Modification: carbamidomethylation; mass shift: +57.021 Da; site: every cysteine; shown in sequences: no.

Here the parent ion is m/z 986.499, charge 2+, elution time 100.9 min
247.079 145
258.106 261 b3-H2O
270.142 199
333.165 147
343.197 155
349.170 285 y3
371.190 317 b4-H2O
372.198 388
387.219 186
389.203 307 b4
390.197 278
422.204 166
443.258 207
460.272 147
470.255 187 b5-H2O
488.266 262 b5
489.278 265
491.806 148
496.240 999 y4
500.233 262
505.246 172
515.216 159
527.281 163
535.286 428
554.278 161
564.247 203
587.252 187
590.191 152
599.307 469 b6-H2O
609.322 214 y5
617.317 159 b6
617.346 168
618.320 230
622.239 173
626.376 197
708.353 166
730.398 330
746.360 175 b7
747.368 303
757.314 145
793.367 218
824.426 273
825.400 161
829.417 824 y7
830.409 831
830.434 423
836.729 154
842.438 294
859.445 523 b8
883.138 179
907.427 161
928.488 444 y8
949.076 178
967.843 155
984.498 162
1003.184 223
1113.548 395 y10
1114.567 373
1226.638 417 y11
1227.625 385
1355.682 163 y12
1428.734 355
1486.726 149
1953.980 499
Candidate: TSSLVEELGQVGYIFSDK - 99%
Mods: none
Share of listed intensity explained: 36%
From protein: Phospholipid-transporting ATPase C887.12 (SPBC887.12, O94296)
Position in protein: 502-519
Taxon: Schizosaccharomyces pombe
Measured neutral mass: 1970.983 Da
Order not shown by the fragments: T1-L4, G9-Q10, G12-Y13, S16-K18

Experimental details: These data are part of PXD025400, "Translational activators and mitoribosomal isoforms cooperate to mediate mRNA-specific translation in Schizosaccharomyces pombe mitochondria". In terms of species, the sample is from Schizosaccharomyces pombe 927. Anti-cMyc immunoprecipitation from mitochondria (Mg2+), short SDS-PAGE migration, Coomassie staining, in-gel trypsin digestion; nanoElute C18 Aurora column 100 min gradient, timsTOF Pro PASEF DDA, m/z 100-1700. The sample: material: mitochondria; extract: anti-cMyc immunoprecipitate. Proteolytic enzyme: trypsin. The measurements were made on timsTOF Pro.